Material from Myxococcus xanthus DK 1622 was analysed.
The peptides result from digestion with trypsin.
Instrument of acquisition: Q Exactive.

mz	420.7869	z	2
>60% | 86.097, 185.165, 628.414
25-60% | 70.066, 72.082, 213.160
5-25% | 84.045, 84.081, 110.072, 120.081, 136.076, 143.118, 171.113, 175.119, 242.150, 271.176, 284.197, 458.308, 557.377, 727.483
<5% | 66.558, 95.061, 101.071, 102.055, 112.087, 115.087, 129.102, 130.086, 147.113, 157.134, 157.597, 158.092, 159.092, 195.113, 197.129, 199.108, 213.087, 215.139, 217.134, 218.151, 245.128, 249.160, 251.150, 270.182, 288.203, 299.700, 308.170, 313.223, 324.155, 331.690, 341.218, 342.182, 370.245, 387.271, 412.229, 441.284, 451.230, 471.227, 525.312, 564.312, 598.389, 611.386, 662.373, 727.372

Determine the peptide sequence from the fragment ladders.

Precursor m/z 420.7869 at 2+ works out to 839.559 Da neutral mass.

For the y series, read from the C-terminus and start from water plus a proton (19.018):
y1 175.119: +156.101 = R
y2 288.203: +113.084 = L/I
y3 387.271: +99.068 = V
y4 458.308: +71.037 = A
y5 557.377: +99.069 = V
y6 628.414: +71.037 = A
y7 727.483: +99.069 = V
From the last y ion to the intact peptide (MH+): 113.08 = L/I

Stepping through the b ions from the N-terminus, beginning from a proton (1.007):
b2 213.160: +212.153 = a gap that fits L/I + V (order open)
b3 284.197: +71.037 = A

Sequence matched: LVAVAVIR (theoretical mass 839.559 Da). The steps do not tell L from I, so the letters chosen there are not shown by the ladders.

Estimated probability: 99%
Explained peaks:
86.10	L/I immonium
185.17	a2+
628.41	y6+
72.08	V immonium
213.16	b2+
458.31	y4+
175.12	y1+
557.38	y5+
143.12	int VA-CO
284.20	b3+
171.11	int VA
727.48	y7+
271.18	y2-NH3+
242.15	int AVA
341.22	int VAVA
387.27	y3+
288.20	y2+
158.09	y1-NH3+
370.25	y3-NH3+
270.18	int VAV
441.28	y4-NH3+
112.09	R-NH3 immonium
611.39	y6-NH3+